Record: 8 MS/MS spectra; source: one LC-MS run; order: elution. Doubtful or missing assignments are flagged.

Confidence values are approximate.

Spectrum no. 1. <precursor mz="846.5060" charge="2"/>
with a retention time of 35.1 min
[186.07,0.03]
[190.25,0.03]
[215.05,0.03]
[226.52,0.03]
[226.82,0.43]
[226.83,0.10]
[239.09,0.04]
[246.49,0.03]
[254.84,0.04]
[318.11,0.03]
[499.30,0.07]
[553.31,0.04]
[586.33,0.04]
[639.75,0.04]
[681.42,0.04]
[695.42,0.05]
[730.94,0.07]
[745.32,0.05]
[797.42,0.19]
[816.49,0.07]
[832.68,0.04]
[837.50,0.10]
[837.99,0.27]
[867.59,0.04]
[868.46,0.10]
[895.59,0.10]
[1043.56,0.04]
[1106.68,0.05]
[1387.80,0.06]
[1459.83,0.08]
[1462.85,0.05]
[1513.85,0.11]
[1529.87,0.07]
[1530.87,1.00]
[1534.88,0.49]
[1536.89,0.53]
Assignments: 499.30 -> y5, 586.33 -> y6, 797.42 -> y8, 868.46 -> y9, 895.59 -> b3, 1106.68 -> b5, 695.42 -> b8^2, 730.94 -> b9^2, 867.59 -> a3, 837.50 -> parent-18^2, 837.99 -> parent-17^2
ID: [TMTpro]-SK[TMTpro]APNSPVAGR (99%)
Elemental formula: C61[13C]14H128N18[15N]4O21; Bond coverage: 6 of 10

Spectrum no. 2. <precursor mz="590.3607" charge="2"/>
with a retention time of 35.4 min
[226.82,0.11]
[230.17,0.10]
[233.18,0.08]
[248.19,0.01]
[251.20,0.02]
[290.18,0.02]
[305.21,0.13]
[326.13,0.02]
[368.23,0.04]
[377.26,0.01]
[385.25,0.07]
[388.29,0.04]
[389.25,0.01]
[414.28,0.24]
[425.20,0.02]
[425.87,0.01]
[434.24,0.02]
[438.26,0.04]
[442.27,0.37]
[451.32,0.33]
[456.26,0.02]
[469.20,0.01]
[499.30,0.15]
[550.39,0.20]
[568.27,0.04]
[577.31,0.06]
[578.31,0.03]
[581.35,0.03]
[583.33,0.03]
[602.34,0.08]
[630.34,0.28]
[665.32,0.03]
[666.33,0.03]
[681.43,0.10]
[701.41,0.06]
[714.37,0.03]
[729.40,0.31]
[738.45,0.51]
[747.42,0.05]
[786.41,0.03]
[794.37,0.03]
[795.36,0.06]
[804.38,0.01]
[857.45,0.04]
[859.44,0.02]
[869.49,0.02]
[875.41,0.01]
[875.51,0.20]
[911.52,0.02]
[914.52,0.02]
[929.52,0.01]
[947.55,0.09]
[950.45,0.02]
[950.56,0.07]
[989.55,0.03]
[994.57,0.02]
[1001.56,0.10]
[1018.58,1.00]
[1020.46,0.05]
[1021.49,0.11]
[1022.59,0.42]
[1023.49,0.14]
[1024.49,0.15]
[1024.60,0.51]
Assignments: 451.32 -> y1, 681.43 -> y3, 499.30 -> b4, 729.40 -> b6, 389.25 -> y4-17^2, 701.41 -> a6, 581.35 -> parent-18^2, 305.21 -> whole tag
ID: [Acetyl]-MVLLVMK[TMTpro] (45%) or [Acetyl]-MVLLMVK[TMTpro] (25%)

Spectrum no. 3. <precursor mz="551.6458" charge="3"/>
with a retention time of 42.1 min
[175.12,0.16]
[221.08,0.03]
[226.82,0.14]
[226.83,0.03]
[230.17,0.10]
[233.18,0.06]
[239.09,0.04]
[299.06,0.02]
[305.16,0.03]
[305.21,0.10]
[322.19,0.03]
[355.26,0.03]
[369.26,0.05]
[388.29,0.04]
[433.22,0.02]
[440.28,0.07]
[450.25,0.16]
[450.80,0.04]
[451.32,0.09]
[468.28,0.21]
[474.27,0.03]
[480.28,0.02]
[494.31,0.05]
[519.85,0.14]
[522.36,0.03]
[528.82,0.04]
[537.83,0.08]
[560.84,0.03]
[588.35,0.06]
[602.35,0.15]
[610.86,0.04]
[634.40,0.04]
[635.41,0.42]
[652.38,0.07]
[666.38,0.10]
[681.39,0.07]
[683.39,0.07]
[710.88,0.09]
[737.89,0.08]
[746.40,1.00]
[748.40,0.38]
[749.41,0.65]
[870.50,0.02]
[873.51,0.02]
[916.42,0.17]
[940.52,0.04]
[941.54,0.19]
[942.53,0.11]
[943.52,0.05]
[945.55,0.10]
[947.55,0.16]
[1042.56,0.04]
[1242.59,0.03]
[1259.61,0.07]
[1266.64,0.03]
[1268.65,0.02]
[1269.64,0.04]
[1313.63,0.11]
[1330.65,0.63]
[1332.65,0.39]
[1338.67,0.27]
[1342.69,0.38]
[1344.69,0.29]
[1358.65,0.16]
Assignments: 175.12 -> y1, 322.19 -> y2, 450.25 -> y3, 916.42 -> y7, 369.26 -> b1^2, 450.80 -> b2^2, 494.31 -> b3^2, 537.83 -> b4^2, 602.35 -> b5^2, 666.38 -> b6^2, 305.16 -> y2-17, 433.22 -> y3-17, 528.82 -> b4-18^2, 305.21 -> whole tag
ID: [TMTpro]-K[TMTpro]YSSEQFR (90%)
Elemental formula: C62[13C]14H119N15[15N]4O21; Bond coverage: 7 of 7

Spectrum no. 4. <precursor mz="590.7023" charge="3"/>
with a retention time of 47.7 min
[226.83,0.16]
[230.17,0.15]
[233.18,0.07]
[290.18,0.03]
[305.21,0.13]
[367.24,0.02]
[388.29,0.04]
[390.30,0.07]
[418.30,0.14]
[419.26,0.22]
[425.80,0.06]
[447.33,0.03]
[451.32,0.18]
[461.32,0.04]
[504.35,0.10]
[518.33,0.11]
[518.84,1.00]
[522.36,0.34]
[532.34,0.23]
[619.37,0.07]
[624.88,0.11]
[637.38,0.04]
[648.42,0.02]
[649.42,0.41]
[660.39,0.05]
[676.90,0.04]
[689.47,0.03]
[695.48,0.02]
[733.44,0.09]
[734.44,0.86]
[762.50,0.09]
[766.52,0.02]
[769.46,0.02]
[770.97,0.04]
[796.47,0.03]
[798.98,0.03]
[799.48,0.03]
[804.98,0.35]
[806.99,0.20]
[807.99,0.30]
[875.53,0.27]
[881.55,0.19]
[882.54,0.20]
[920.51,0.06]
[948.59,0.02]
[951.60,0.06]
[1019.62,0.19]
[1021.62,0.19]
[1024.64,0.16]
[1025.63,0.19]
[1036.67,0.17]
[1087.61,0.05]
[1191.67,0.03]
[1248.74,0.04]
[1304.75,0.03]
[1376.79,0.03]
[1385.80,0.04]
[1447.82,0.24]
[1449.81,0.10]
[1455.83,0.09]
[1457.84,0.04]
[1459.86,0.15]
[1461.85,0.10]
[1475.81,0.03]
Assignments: 451.32 -> y1, 522.36 -> y2, 637.38 -> y3, 734.44 -> y4, 920.51 -> y6, 676.90 -> y7^2, 418.30 -> b1, 425.80 -> b2^2, 461.32 -> b3^2, 1036.67 -> b4, 518.84 -> b4^2, 1248.74 -> b6, 624.88 -> b6^2, 660.39 -> b7^2, 504.35 -> y2-18, 619.37 -> y3-18, 390.30 -> a1, 305.21 -> whole tag
ID: [TMTpro]-IK[TMTpro]ADPDAK[TMTpro] (99%)
Elemental formula: C61[13C]21H139N13[15N]6O22; Bond coverage: 7 of 7

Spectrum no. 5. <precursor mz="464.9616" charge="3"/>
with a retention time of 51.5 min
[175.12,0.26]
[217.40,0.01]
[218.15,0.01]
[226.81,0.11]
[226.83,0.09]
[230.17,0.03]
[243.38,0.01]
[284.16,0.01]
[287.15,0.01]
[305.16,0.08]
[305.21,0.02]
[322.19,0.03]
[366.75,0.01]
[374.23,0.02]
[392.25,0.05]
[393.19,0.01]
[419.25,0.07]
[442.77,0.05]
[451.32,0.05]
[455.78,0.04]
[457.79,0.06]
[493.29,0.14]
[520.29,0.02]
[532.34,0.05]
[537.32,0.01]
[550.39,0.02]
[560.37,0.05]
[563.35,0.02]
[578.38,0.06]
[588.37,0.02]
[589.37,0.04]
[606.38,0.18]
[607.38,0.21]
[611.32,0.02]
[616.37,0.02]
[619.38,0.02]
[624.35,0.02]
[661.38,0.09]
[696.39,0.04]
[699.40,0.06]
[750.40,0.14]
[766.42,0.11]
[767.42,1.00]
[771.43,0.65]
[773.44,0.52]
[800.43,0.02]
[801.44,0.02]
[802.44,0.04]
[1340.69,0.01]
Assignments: 451.32 -> y1, 366.75 -> y4^2, 419.25 -> b1, 532.34 -> b2, 661.38 -> b3, 305.21 -> whole tag
ID: [TMTpro]-NLEALPK[TMTpro] (85%)
Elemental formula: C51[13C]14H111N11[15N]4O17; Bond coverage: 4 of 6

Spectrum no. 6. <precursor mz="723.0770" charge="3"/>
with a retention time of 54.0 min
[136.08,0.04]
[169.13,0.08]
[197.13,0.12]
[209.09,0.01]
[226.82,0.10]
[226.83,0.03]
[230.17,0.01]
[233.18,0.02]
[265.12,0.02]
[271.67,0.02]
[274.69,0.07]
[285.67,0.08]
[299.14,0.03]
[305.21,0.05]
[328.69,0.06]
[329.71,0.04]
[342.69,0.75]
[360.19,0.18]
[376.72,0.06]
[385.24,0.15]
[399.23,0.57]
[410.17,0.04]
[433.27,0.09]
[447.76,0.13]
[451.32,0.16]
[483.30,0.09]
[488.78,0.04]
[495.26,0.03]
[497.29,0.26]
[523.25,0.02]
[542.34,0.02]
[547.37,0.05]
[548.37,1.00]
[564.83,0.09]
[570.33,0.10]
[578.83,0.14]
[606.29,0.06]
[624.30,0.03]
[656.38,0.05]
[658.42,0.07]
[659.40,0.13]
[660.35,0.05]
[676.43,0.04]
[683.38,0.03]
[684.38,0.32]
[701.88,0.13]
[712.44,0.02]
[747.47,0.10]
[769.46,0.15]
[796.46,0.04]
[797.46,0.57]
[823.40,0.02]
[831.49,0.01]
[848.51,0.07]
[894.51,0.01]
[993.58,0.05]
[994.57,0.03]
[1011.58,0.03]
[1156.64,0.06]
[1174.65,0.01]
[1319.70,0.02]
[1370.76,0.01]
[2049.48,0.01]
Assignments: 451.32 -> y1, 548.37 -> y2, 274.69 -> y2^2, 676.43 -> y3, 747.47 -> y4, 848.51 -> y5, 1011.58 -> y6, 1174.65 -> y7, 1370.76 -> y9, 433.27 -> b1, 570.33 -> b2, 285.67 -> b2^2, 684.38 -> b3, 342.69 -> b3^2, 797.46 -> b4, 399.23 -> b4^2, 894.51 -> b5, 447.76 -> b5^2, 993.58 -> b6, 497.29 -> b6^2, 1156.64 -> b7, 578.83 -> b7^2, 1319.70 -> b8, 660.35 -> b8^2, 658.42 -> y3-18, 659.40 -> y3-17, 831.49 -> y5-17, 488.78 -> b6-17^2, 701.88 -> b9-18^2, 542.34 -> a2, 656.38 -> a3, 769.46 -> a4, 169.13 -> int(PV-28), 197.13 -> int(PV), 265.12 -> int(YT), 360.19 -> int(PVY), 523.25 -> int(PVYY), 624.30 -> int(PVYYT), 136.08 -> imm(Y), 305.21 -> whole tag
ID: [TMTpro]-QHNIPVYYTAQPK[TMTpro] (99%)
Elemental formula: C88[13C]14H157N21[15N]4O26; Bond coverage: 12 of 12

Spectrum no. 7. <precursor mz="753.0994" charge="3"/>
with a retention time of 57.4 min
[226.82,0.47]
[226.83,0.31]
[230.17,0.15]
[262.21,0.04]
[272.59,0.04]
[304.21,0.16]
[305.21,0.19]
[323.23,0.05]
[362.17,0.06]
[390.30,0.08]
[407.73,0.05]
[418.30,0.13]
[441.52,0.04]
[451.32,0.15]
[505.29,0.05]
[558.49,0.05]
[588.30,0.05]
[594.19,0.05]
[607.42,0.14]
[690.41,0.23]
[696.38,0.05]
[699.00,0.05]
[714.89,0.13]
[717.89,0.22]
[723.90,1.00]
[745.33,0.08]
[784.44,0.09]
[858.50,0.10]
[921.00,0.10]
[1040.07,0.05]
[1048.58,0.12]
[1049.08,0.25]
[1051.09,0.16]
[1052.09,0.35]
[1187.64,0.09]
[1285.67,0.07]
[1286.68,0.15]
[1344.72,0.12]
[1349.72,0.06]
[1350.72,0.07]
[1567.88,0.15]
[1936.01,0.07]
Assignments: 607.42 -> y2, 304.21 -> y2^2, 1187.64 -> y7, 1567.88 -> y11, 784.44 -> y11^2, 418.30 -> b1, 690.41 -> b4, 858.50 -> b6, 390.30 -> a1, 305.21 -> whole tag
ID: [TMTpro]-ISGQPAIVTSYNDK[TMTpro]R (90%)
Elemental formula: C87[13C]14H167N23[15N]4O30; Bond coverage: 5 of 14

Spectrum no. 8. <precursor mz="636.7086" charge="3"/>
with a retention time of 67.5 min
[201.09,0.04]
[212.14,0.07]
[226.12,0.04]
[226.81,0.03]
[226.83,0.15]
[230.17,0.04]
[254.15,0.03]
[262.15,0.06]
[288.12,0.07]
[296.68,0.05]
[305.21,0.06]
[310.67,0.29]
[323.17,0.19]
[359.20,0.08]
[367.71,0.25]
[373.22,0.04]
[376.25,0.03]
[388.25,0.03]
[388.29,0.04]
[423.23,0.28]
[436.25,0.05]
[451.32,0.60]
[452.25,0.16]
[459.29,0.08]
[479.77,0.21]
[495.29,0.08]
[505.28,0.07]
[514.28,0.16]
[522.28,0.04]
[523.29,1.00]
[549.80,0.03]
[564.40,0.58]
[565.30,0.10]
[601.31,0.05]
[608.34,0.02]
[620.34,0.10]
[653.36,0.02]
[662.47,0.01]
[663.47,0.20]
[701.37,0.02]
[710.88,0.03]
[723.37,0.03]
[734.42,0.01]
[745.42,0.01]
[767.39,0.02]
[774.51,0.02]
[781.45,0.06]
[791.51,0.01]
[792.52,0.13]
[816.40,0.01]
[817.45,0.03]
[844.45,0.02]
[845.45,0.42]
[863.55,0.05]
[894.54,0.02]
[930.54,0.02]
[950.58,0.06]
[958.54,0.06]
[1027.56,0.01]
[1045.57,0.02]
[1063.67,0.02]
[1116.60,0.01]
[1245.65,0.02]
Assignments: 451.32 -> y1, 564.40 -> y2, 663.47 -> y3, 792.52 -> y4, 863.55 -> y5, 950.58 -> y6, 1063.67 -> y7, 452.25 -> b1, 523.29 -> b2, 620.34 -> b3, 845.45 -> b5, 958.54 -> b6, 1045.57 -> b7, 1116.60 -> b8, 1245.65 -> b9, 774.51 -> y4-18, 388.25 -> y4-17^2, 459.29 -> b2-64, 505.28 -> b2-18, 781.45 -> b5-64, 894.54 -> b6-64, 1027.56 -> b7-18, 495.29 -> a2, 817.45 -> a5, 930.54 -> a6, 201.09 -> int(AE), 226.12 -> int(PQ), 288.12 -> int(SAE), 323.17 -> int(PPQ), 436.25 -> int(PPQI), 305.21 -> whole tag
ID: [TMTpro]-M[Oxidation]APPQISAEVLK[TMTpro] (99%)
Elemental formula: C73[13C]14H148N16[15N]4O24S; Bond coverage: 10 of 11

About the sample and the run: Digestion was done with trypsin. Acquisition instrument: Orbitrap Fusion Lumos.